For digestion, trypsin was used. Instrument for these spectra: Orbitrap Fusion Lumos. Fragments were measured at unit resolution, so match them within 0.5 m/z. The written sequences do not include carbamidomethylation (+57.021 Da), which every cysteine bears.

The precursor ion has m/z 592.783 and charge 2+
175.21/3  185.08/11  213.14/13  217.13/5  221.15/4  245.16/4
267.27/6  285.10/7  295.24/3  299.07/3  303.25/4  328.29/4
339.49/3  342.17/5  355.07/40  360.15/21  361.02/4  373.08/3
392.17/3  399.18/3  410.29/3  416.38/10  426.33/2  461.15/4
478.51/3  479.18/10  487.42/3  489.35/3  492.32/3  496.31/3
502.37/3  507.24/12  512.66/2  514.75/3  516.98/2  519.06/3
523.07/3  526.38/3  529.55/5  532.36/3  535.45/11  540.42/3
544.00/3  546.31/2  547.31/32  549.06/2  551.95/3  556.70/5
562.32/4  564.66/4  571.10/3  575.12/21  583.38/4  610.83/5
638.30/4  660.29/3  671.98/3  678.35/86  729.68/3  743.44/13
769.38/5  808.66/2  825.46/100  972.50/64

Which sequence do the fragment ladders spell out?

Precursor at m/z 592.783 and 2+, hence neutral mass 1183.551 Da.

The y series goes from the C-terminus, and its starting value is water plus a proton (19.018):
y1 175.21: +156.19 = R
y2 303.25: +128.04 = K/Q
y3 416.38: +113.13 = L/I
y4 547.31: +130.93 = M
y5 678.35: +131.04 = M
y6 825.46: +147.11 = F
y7 972.50: +147.04 = F
Final y -> MH+: 212.06 = possibly D + P, or L/I + V (order not shown)

The b-ion series, read from the N-terminus, with a start of 1.007 (one proton):
b2 213.14: +212.13 = possibly D + P, or L/I + V (order not shown)
b3 360.15: +147.01 = F
b4 507.24: +147.09 = F
b5 638.30: +131.06 = M
b6 769.38: +131.08 = M
Last b ion to MH+ minus water: 397.17 = an unassigned stretch

These steps get as far as (212.13 Da)FFMML(K/Q)R, leaving the gaps open. L is written for L/I.

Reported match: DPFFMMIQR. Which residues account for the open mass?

DP weighs 212.080, for the gap of 212.13.
The peptide's calculated mass is 1183.552 Da.

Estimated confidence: high, 99%
Annotated peaks:
825.46	y6
678.35	y5
972.50	y7
547.31	y4
360.15	b3
213.14	b2
507.24	b4
185.08	a2
535.45	y8^2+
416.38	y3
479.18	a4
769.38	b6
342.17	b3-H2O
638.30	b5
303.25	y2
361.02	b3 M+1
175.21	y1